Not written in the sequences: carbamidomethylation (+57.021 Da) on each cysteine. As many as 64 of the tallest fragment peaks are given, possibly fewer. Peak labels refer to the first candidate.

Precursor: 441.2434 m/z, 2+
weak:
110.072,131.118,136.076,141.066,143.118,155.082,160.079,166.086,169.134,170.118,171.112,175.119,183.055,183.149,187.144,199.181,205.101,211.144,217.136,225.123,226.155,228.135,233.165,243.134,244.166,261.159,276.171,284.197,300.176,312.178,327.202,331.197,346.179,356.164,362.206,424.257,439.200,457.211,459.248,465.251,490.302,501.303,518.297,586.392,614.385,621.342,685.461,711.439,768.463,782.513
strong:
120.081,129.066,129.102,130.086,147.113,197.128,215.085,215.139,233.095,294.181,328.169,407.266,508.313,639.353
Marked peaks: 120.08 (imm(F)), 129.10 (y1-H2O), 130.09 (y1-NH3), 147.11 (y1), 205.10 (internal-MT-CO), 215.09 (internal-MT-H2O), 215.14 (a2), 225.12 (b2-H2O), 233.10 (internal-MT), 233.17 (internal-LF-CO), 243.13 (b2), 261.16 (internal-LF), 276.17 (y2-H2O), 294.18 (y2), 346.18 (a3), 356.16 (b3-H2O), 362.21 (internal-TLF), 407.27 (y3), 457.21 (b4-H2O), 490.30 (y4-H2O), 508.31 (y4), 621.34 (y5-H2O), 639.35 (y5)
First choice: EIMTLFK (99%)
Molecular formula: C41H68N8O11S | Mass error: -0.7 ppm | Explained intensity: 63% | Bond coverage: 5 of 6 | Precursor neutral mass: 880.472 Da | Cleavage: one end was not made by the enzyme | Order taken from the database: E1-I2

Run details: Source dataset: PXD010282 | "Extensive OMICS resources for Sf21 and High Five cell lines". The study covers Spodoptera frugiperda and Trichoplusia ni. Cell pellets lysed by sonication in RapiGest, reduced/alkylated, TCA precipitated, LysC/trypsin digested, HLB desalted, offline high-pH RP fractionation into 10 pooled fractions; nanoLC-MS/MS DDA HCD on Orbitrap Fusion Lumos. Conditions of this sample: strain: Sf21; material: cells; extract: tryptic peptides, high pH reversed-phase prefractionated; method: MaxQuant Andromeda peak list, HCD FTMS. Cleavage enzyme: trypsin. Multiply charged fragments may be listed at their singly charged m/z, since the data were charge-deconvoluted.